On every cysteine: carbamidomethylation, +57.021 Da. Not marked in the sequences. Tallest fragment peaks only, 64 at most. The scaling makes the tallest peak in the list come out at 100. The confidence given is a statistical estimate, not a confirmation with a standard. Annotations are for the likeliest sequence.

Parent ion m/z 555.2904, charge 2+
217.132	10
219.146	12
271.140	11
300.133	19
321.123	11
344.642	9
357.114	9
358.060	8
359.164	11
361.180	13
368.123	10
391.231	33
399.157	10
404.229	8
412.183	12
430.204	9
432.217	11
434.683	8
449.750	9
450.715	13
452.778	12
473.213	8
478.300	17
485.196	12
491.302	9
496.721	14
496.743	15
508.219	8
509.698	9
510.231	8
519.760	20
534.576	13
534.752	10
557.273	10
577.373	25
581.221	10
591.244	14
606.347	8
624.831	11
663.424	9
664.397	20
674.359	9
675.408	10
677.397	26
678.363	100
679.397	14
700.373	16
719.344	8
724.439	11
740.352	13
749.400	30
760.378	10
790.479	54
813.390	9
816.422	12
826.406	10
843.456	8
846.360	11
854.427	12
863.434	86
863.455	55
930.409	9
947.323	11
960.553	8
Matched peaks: y3 (391.231), y6 (678.363), y7 (749.400), y8 (863.455), b3 (361.180), b4 (432.217), b7 (719.344), b8 (816.422), a2 (219.146), a4 (404.229)
Suggested sequence: FVNAGMVPFK - fairly high, 95%
Chemical formula: C53H80N12O12S | Calculated monoisotopic mass: 1108.5739 Da | Precursor mass error: -6.9 ppm | Backbone bonds with an ion: 5 of 9 | From protein: Alanine--tRNA ligase (alaS, Q9A5C1) | Protein positions: 38-47 | Protein's organism: Caulobacter vibrioides | Cleavage: one end was not made by the enzyme

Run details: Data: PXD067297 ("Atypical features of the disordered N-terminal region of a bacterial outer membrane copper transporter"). The sample originates from Caulobacter vibrioides NA1000. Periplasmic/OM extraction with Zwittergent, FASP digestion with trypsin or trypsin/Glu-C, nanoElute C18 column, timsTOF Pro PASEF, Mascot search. The peptides result from digestion with trypsin. Instrument used: timsTOF Pro.